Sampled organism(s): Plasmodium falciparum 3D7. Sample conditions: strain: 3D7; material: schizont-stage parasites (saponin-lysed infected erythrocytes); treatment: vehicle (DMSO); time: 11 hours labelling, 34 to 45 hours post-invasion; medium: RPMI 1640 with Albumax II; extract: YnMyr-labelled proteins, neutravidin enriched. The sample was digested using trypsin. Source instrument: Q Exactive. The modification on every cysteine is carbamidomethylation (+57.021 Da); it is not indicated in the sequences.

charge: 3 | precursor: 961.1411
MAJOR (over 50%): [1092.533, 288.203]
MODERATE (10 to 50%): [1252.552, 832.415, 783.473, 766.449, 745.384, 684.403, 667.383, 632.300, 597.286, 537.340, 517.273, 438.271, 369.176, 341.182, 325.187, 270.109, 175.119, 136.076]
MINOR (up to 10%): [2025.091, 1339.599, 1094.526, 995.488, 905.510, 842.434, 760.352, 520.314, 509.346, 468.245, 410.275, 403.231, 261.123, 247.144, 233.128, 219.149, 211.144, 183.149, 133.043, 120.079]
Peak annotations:
- 120.079: F immonium
- 133.043: C(cam) immonium
- 136.076: Y immonium
- 175.119: y1
- 183.149: internal PL-CO
- 211.144: internal PL
- 219.149: a2
- 233.128: internal PY-CO
- 247.144: b2
- 261.123: internal PY
- 270.109: internal PGD
- 288.203: y2
- 325.187: internal PLN
- 369.176: internal VPGD
- 403.231: y3
- 438.271: internal PLNL
- 468.245: internal PGDVV
- 517.273: y4
- 537.340: internal PLNLV
- 597.286: internal PGDVVE
- 632.300: y5
- 667.383: b6-NH3
- 684.403: b6
- 745.384: y6
- 766.449: b7-NH3
- 783.473: b7
- 832.415: y7
- 995.488: y8
- 1092.533: y9
- 1252.552: y10
- 1339.599: y11
Match: FVPLNLVPGDVVEYSCPYSLN(+0.98)NDIR - 95%
Molecular formula: C130H197N31O41S
Monoisotopic mass: 2880.4004 Da
Mass error: +0.4 ppm
Intensity explained: 91%
Bond coverage: 14 of 24
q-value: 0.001
Neutral mass: 2880.401 Da
Order not shown by the fragments: F1-V2, P3-L6, P8-Y14